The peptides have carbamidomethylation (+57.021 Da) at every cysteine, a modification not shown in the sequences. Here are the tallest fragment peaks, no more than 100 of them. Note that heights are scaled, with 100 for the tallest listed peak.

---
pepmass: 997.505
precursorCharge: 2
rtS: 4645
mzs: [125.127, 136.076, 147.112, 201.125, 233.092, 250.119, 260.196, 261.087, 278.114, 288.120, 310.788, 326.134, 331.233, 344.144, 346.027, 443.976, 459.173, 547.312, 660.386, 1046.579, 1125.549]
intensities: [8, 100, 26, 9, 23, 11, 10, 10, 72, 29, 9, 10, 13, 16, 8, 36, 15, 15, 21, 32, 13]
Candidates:
  YNLDDLDVSEAVITDALK, 0.45
  YNLDDLDVSEAVITDAIK, 0.45
The I/L forms fit the peaks equally well.
Identified fragments (first sequence): 136.08 [Y immonium] | 147.11 [y1] | 250.12 [a2] | 260.20 [y2] | 261.09 [b2-17] | 278.11 [b2] | 288.12 [internal SEA] | 331.23 [y3] | 344.14 [internal LDD] | 459.17 [internal DDLD] | 547.31 [y5] | 660.39 [y6] | 1046.58 [y10]

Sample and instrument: Conditions of this sample: material: cell pellet. Protease: trypsin. Instrument: Q Exactive.